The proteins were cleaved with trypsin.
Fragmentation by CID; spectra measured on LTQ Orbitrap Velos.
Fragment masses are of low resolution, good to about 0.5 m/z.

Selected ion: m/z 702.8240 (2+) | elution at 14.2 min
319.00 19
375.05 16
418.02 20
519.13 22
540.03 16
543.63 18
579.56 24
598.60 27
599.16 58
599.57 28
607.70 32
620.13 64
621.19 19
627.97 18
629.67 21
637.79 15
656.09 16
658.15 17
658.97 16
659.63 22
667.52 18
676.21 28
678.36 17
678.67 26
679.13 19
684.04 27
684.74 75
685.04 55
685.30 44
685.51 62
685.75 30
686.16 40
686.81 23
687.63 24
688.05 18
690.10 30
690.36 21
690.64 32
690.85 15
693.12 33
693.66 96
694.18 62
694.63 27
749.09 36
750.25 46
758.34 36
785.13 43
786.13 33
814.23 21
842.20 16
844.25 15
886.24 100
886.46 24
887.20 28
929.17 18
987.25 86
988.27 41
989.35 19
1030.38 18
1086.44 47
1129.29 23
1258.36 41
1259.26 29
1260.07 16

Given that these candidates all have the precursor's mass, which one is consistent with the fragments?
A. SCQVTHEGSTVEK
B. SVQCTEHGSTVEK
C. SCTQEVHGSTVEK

The peptide is SCQVTHEGSTVEK (A). The b and y ion matches total 20 for A, 14 for B and 11 for C.

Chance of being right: 0.99
Fragment ions: b3 319.00, y3 375.05, b4 418.02, b5 519.13, y10++ 543.63, y11++ 607.70, y6 620.13, y6 iso1 621.19, b12++ 629.67, b6 656.09, precursor-H2O++ 693.66, y7 749.09, b7 785.13, a8 814.23, b8 842.20, y8 886.24, b9 929.17, y9 987.25, y9 iso1 988.27, b10 1030.38, y10 1086.44, b11 1129.29, b12 1258.36, b12 iso1 1259.26